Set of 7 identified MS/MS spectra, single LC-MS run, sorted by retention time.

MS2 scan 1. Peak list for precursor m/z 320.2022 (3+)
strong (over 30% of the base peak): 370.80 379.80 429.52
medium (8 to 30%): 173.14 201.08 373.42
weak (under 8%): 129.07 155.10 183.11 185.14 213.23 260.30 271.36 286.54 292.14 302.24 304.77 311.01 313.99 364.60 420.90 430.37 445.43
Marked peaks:
y4	445.43
y7^2 +EAL	379.80
y8^2 +V	429.52
y7-H2O^2	370.80
a2	173.14
a3	302.24
b2 or b4^2	201.08
Candidate peptides:
  TVEALGLKK, 90%

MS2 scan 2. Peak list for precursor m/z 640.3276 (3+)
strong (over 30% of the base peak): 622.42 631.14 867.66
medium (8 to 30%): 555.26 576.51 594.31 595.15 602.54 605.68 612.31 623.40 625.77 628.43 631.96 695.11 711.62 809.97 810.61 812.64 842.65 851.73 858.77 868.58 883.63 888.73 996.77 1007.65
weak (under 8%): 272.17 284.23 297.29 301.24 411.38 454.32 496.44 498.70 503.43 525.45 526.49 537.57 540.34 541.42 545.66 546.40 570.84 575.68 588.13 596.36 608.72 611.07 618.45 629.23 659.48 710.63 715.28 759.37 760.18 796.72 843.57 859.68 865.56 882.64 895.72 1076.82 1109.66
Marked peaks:
y8	888.73
y13^2	695.11
y14^2 +E	759.37
y15^2 +T	809.97
y16^2 +D	867.66
b3 +GKD	301.24
b7	715.28
b12^2	631.14
b16^2	851.73
b16-H2O^2	842.65
Candidate peptides:
  GKDTEAIQTSNDALKEAK, 99%

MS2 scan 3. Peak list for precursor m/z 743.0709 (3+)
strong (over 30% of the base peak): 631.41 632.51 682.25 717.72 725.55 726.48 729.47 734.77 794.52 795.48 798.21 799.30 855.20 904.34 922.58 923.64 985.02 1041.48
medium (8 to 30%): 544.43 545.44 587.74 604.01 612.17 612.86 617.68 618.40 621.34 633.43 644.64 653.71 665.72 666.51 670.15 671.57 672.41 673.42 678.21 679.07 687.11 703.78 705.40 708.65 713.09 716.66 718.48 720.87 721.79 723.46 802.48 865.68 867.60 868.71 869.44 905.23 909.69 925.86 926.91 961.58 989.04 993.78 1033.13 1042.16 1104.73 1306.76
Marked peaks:
y5	544.43
y6 +S	631.41
y7 +Y	794.52
y8 +A	865.68
y9 +G	922.58
y16^2	798.21
y18^2 +VI	904.34
y20^2 +YL	1042.16
b13^2	653.71
b14^2 +G	682.25
b15^2 +A	717.72
b16^2 +Y	799.30
y7 13C	795.48
Candidate peptides:
  SGYLVITSDKGLAGAYSANVLK, 99%

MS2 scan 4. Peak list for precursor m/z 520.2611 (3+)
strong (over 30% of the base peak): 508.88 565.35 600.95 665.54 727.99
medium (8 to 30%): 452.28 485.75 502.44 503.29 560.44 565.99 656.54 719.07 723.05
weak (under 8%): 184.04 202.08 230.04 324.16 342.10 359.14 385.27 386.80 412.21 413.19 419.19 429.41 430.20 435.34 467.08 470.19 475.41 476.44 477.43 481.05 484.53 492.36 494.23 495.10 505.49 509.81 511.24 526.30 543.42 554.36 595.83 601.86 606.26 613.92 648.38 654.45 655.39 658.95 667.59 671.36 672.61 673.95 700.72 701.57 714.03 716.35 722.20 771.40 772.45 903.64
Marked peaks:
y4	554.36
y5 +F	701.57
y6 +A	772.45
y6^2	386.80
y7 +M	903.64
y7^2	452.28
y8^2 +I	508.88
y9^2 +I	565.35
y10^2 +A	600.95
y11^2 +E	665.54
y12^2 +D	723.05
b2 +ND	230.04
b3 +E	359.14
b4 +A	430.20
b5 +I	543.42
b9^2	503.29
b4-H2O	412.21
b4-NH3	413.19
b6 or y11-H2O^2	656.54
Candidate peptides:
  NDEAIIMAFEHIR, 99%

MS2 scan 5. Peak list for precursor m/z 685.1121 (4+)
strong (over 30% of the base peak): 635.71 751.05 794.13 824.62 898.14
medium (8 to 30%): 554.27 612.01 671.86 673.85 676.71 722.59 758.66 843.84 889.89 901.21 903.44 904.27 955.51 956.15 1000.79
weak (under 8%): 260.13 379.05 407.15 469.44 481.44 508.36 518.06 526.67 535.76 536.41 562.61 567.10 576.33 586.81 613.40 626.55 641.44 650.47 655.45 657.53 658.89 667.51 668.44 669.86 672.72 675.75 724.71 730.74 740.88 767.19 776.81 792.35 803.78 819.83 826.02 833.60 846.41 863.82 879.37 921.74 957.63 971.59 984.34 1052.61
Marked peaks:
y6	655.45
y12^2	635.71
y14^2 +FV	758.66
y15^2 +A	794.13
y16^2 +V	843.84
y17^2 +D	901.21
y18^2 +I	957.63
b9	1052.61
b11^2 +VA	612.01
Candidate peptides:
  HDVNEDNIDVAFVPGAFEIPLVAKK, 90%

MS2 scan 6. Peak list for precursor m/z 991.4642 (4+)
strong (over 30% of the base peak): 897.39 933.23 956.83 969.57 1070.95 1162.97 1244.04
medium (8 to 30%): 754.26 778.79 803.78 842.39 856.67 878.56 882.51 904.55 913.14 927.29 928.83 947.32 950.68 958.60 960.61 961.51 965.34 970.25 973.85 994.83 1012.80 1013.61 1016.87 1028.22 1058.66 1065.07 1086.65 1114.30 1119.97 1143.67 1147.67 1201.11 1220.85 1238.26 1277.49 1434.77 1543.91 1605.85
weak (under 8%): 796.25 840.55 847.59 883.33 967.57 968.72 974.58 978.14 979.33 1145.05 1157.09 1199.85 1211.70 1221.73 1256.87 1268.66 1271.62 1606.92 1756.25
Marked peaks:
y6	754.26
y7 +Q	882.51
y17^2	970.25
y25^3	974.58
b14^2	856.67
b15^2 +I	913.14
b16^2 +I	969.57
b21^2	1220.85
b24^3 +IKD	933.23
b25^3 +A	956.83
b27^3 +LT	1028.22
b28^3 +Q	1070.95
b29^3 +F	1119.97
b32^3 +ENE	1244.04
b21-H2O^2	1211.70
b30^3 or b20^2	1162.97
b22^2 or b33^3	1277.49
y7 13C	883.33
Candidate peptides:
  EIVTSNHFNHQEFQIISGDQDIKDALTQFENETD, 90%

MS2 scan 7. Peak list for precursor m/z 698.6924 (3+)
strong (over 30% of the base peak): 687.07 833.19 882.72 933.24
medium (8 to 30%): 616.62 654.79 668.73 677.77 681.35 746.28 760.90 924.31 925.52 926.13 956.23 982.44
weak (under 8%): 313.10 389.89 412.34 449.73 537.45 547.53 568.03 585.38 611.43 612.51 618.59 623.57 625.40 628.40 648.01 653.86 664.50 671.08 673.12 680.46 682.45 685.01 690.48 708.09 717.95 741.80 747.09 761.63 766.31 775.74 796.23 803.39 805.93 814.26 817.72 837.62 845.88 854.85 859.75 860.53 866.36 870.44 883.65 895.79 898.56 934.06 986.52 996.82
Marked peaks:
y4	537.45
y11^2	668.73
y12^2 +V	717.95
y14^2 +DD	833.19
y15^2 +V	882.72
y16^2 +T	933.24
y16-H2O^2 or y16-NH3^2	924.31
Candidate peptides:
  DNTVDDVIELSDKLYNLK, 99%

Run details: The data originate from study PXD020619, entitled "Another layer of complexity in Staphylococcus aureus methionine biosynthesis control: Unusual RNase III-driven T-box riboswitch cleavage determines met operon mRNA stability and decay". Species: Staphylococcus aureus subsp. aureus str. Newman. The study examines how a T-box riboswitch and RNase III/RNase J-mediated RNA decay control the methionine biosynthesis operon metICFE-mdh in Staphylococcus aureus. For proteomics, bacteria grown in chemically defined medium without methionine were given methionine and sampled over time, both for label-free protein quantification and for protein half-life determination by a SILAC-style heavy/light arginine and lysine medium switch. The peptides result from digestion with trypsin. Peptide fragmentation: CID. The fragment scans are low resolution (about ±0.5 m/z).